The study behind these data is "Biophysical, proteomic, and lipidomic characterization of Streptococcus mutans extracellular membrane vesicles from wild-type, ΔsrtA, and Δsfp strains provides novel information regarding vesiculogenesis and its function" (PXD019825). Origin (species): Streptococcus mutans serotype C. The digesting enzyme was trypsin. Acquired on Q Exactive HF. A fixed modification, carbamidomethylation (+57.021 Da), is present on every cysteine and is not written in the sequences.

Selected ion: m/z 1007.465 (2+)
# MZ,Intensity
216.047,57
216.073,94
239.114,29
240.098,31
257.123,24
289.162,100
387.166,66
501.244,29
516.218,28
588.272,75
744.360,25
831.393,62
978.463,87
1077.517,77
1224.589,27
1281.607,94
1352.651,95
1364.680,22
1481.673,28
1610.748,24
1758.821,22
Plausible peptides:
- QQFEEAGFVFSGVSPDNR	99%
Modified residues: none
Formula: C89H128N24O30
Intensity explained: 82%
Bond coverage: 13 of 17
Protein: CTP synthase (pyrG, Q8DWG1)
Organism: Streptococcus mutans
Precursor neutral mass: 2012.915 Da
Residues whose order the peaks leave open: F3-E4, G12-V13, N17-R18
Annotated peaks: 289.162: y2, 501.244: y4, 588.272: y5, 744.360: y7, 831.393: y8, 978.463: y9, 1077.517: y10, 1224.589: y11, 1281.607: y12, 1352.651: y13, 1481.673: y14, 257.123: b2, 1610.748: b15, 239.114: b2-H2O, 240.098: b2-NH3, 387.166: b3-NH3, 516.218: b4-NH3